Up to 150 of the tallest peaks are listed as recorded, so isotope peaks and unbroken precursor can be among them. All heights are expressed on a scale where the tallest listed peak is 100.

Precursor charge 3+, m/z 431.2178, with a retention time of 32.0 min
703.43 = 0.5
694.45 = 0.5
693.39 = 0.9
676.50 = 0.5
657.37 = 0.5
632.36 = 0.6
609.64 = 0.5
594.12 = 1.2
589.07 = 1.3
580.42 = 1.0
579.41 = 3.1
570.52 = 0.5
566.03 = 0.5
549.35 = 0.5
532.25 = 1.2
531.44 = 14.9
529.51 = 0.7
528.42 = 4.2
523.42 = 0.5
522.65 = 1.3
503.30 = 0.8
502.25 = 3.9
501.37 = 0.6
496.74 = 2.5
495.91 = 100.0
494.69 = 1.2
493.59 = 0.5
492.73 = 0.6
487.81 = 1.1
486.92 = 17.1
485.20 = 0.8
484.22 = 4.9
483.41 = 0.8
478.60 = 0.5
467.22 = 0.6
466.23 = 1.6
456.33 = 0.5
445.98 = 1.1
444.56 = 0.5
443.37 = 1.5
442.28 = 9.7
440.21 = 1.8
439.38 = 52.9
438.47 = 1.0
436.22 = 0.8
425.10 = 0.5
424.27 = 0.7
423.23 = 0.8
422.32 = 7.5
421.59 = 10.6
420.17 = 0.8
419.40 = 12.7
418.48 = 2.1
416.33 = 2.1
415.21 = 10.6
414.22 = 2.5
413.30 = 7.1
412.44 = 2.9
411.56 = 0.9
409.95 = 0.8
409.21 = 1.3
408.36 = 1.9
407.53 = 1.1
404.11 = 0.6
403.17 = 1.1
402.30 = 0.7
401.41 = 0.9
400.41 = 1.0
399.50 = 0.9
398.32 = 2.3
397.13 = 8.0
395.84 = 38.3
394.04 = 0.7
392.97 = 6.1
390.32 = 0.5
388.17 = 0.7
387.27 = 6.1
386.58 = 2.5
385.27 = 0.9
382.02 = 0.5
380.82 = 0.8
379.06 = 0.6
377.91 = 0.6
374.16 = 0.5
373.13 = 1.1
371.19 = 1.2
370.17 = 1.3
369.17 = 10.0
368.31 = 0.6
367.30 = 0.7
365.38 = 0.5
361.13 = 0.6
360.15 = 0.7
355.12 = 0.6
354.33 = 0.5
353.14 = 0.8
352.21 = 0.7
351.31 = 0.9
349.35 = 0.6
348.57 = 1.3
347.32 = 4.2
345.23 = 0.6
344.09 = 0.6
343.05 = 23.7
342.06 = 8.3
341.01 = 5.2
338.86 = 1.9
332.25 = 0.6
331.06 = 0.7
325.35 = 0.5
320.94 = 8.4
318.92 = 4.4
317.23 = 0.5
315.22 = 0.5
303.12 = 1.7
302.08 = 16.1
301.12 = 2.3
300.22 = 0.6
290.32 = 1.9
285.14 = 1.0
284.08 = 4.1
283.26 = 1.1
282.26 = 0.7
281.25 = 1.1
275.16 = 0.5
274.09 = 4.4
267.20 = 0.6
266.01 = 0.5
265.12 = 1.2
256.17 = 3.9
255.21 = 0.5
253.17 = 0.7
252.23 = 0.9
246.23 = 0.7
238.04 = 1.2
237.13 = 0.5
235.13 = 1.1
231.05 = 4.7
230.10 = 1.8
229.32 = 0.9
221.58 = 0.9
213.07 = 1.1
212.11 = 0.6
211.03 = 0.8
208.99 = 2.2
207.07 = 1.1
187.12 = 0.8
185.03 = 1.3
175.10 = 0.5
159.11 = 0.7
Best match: DN[+0.9840]ALSPNHPVAR (very likely)
Modifications: deamidation on N2
Mass error: -0.1 ppm
Cleavages seen: 7 of 11
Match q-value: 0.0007
Protein match: Pyruvate:ferredoxin oxidoreductase (pfo, Q183B6)
Position in protein: 205-216
Taxon: Clostridioides difficile
Measured neutral mass: 1290.632 Da
Explained peaks:
b2	231.05
a3	274.09
b3-H2O	284.08
b3	302.08
y6++	347.32
y7++	395.84
b4-H2O	397.13
b4-H2O isotope	398.32
b4	415.21
b4 isotope	416.33
y8++	439.38
y4	442.28
y4 isotope	443.37
b5-H2O	484.22
b5-H2O isotope	485.20
y9-H2O++	486.92
y9++	495.91
b5	502.25
b5 isotope	503.30
y10++	531.44
y5	579.41
y5 isotope	580.42

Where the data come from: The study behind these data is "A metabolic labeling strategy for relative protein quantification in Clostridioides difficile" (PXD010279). Sample organism: Clostridioides difficile 630. The sample: strain: 630Δerm; material: cells; extract: cytosolic protein fraction; medium: brain heart infusion (BHI) complex medium; time: late exponential phase; internal standard: 15N-labelled cells grown on 15N-CDCM. The protease used was trypsin. Setup: LTQ Orbitrap Velos, CID. Fragment m/z values are accurate only to about 0.5.